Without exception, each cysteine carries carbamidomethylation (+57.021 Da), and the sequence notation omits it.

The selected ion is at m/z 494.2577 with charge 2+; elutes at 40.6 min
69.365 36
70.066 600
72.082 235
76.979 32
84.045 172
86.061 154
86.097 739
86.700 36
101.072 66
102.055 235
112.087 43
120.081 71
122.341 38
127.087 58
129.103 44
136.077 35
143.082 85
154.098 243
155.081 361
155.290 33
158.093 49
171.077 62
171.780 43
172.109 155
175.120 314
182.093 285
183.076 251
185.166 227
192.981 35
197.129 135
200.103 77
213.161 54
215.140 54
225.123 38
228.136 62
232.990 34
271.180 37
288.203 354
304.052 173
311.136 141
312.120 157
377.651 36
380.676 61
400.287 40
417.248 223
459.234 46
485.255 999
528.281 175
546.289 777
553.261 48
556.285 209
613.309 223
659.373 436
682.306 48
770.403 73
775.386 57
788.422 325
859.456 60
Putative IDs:
- QAEIEELR - 50%
- QAELEELR - 50%
Peak identities for the first candidate:
y1: 175.120
y2: 288.203
y3: 417.248
y4: 546.289
y5: 659.373
y6: 788.422
y7: 859.456
b2: 200.103
y1-17: 158.093
y2-17: 271.180
y4-18: 528.281
y6-18: 770.403
b2-18: 182.093
b2-17: 183.076
b3-18: 311.136
b3-17: 312.120
b5-18: 553.261
b6-18: 682.306
a1: 101.072
a2: 172.109
prec-18(2+): 485.255
imm. E-18: 84.045
imm. L/I: 86.097
imm. E: 102.055
imm. R-17: 112.087

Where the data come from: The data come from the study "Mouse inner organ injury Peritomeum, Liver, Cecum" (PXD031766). The biological material was derived from Mus musculus. The study asks how internal organs heal injuries, tracing preexisting extracellular matrix labeled with NHS-biotin (EZ-LINK) on the mesothelial surface of peritoneum, liver and cecum. Twenty-four hours after injury at a site distant from the label, labeled matrix from the original patch and from the wound was pulled down and analysed by proteomics to compare organ-specific matrix composition. Sample details: strain: C57BL/6J; genotype: wild type; material: peritoneum; site: original labeled patch; treatment: surface matrix labeling with NHS-biotin and distant injury; time: 24 hours post injury; extract: streptavidin pulldown of biotin-labeled matrix. Digestion enzyme: trypsin. Acquisition: HCD on Q Exactive HF.